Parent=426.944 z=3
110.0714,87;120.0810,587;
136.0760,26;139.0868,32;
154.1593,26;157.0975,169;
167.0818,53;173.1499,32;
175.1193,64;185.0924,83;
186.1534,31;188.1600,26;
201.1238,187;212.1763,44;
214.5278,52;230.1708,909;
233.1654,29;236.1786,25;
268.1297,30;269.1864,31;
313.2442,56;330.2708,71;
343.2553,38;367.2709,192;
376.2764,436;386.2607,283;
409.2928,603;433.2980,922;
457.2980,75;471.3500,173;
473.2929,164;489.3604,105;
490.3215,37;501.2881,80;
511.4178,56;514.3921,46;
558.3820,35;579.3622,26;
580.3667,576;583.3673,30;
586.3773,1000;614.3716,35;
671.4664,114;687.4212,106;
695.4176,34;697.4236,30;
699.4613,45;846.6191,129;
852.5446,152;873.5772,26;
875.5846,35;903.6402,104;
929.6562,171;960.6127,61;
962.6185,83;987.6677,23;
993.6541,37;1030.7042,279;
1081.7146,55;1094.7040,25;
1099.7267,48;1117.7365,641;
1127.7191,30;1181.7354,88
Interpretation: LK(+229.16)DLFGK(+229.16)
Posterior probability: 0.99
Other possibilities: nothing close
Theoretical neutral mass: 1277.8113 Da | Intensity explained: 49% | Backbone bonds with an ion: 6 of 6 | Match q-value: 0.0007 | Observed mass: 1277.810 Da
Interpreted peaks:
F immonium	120.0810
intact tag	230.1708
b2++	236.1786
y1	376.2764
y2	433.2980
b2	471.3500
a3	558.3820
y3	580.3667
y6++	583.3673
b3	586.3773
a4	671.4664
b4	699.4613

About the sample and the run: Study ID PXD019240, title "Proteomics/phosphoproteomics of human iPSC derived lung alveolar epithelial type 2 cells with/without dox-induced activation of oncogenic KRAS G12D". Organism(s): Homo sapiens. Conditions of this sample: strain: iPSC line with NKX2-1 GFP and SFTPC tdTomato reporters; material: iPSC-derived alveolar epithelial type 2 cells; genotype: doxycycline-inducible KRAS G12D in AAVS1; extract: whole proteome; tmt mix: doxycycline vs vehicle. The protein sample was treated with trypsin for digestion. Instrument used: Q Exactive HF-X. Fragment peaks have been charge-reduced to 1+ wherever their charge could be determined.